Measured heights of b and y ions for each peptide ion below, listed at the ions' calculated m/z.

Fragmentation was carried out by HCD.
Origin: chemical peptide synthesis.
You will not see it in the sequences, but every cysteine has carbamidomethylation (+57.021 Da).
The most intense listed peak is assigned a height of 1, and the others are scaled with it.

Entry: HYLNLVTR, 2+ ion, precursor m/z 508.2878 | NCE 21
175.119 <0.06> "y1"
276.167 <0.03> "y2"
301.130 <0.90> "b2"
375.235 <0.04> "y3"
414.214 <0.09> "b3"
439.758 <0.04> "y7++"
488.319 <0.04> "y4"
528.257 <0.03> "b4"
602.362 <0.18> "y5"
641.341 <0.03> "b5"
715.446 <1.00> "y6"
740.409 <0.04> "b6"
841.457 <0.02> "b7"
878.509 <0.63> "y7"

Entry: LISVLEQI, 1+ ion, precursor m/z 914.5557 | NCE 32
132.102 <0.09> "y1"
227.175 <0.95> "b2"
260.160 <0.70> "y2"
314.207 <0.84> "b3"
389.203 <0.21> "y3"
413.276 <1.00> "b4"
502.287 <0.14> "y4"
526.360 <0.23> "b5"
655.403 <0.18> "b6"
783.461 <0.07> "b7"

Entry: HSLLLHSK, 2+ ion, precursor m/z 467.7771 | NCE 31
147.113 <0.25> "y1"
225.098 <1.00> "b2"
234.145 <0.94> "y2"
338.182 <0.31> "b3"
351.208 <0.42> "b6++"
371.204 <0.65> "y3"
394.724 <0.36> "b7++"
451.266 <0.50> "b4"
484.288 <0.28> "y4"
564.350 <0.99> "b5"
597.372 <0.22> "y5"
701.409 <0.16> "b6"
710.456 <0.49> "y6"
788.441 <0.11> "b7"
797.488 <0.97> "y7"